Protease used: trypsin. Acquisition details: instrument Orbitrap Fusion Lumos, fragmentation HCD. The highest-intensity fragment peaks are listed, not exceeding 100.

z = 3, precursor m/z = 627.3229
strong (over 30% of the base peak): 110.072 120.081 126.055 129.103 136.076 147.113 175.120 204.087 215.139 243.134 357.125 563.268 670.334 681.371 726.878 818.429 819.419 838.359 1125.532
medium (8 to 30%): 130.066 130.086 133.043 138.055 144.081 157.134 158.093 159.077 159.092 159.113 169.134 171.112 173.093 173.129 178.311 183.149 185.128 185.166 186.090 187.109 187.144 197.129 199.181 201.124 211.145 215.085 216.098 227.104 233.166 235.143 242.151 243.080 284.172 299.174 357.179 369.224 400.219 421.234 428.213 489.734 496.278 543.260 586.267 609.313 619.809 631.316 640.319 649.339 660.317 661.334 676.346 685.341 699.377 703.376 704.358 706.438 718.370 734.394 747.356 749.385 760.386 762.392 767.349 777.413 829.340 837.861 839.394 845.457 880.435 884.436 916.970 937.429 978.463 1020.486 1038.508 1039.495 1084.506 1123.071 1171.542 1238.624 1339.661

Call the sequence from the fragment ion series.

With m/z 627.3229 and charge 3+, the precursor has a neutral mass of 1878.947 Da.

y-ion ladder, read starting at the C-terminus, from H2O plus a proton (19.018):
y1 175.120: +156.102 = R
y3 369.224: +194.104 = a gap consistent with P + P
y ion 681.371: +312.147 = a gap, left open
y ion 818.429: +137.058 = H
y ion 978.463: +160.034 = C(+57.02)
y ion 1125.532: +147.069 = F
y ion 1238.624: +113.092 = L/I
y ion 1339.661: +101.037 = T
Spacing between the final y ion and MH+: 540.29 = a gap, left open

b ladder, read from the N-terminal end, beginning with a proton (1.007):
b2 243.134: +242.127 = a gap consistent with E + L/I, or K + N
b3 357.179: +114.045 = N
b4 428.213: +71.034 = A

Across the two ladders, b 428.213 to the complement of y 1339.661: 113.09 = L/I

Reading, N- to C-terminus: (242.127 Da)NALTLFC[+57.0215]H(312.147 Da)(194.104 Da)R (unresolved stretches are given as masses). L is written for L/I.

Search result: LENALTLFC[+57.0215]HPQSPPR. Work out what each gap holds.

LE accounts for the 242.127 gap (calc. 242.127).
PQS accounts for the 312.147 gap (calc. 312.143).
PP accounts for the 194.104 gap (calc. 194.106).
The whole peptide comes to 1878.941 Da, against 1878.947 measured.

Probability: 0.99
Interpreted peaks: 110.072 imm. H | 120.081 imm. F | 133.043 imm. C(cam) | 158.093 y1-NH3+ | 175.120 y1+ | 215.139 a2+ | 243.134 b2+ | 299.174 internal-NAL | 357.179 b3+ | 369.224 y3+ | 400.219 a4+ | 428.213 b4+ | 489.734 y8++ | 563.268 y9++ | 619.809 y10++ | 640.319 b11-NH3++ | 661.334 y11-H2O++ | 670.334 y11++ | 681.371 y6+ | 718.370 y12-NH3++ | 726.878 y12++ | 762.392 y13++ | 818.429 y7+ | 819.419 y14++ | 978.463 y8+ | 1125.532 y9+ | 1238.624 y10+ | 1339.661 y11+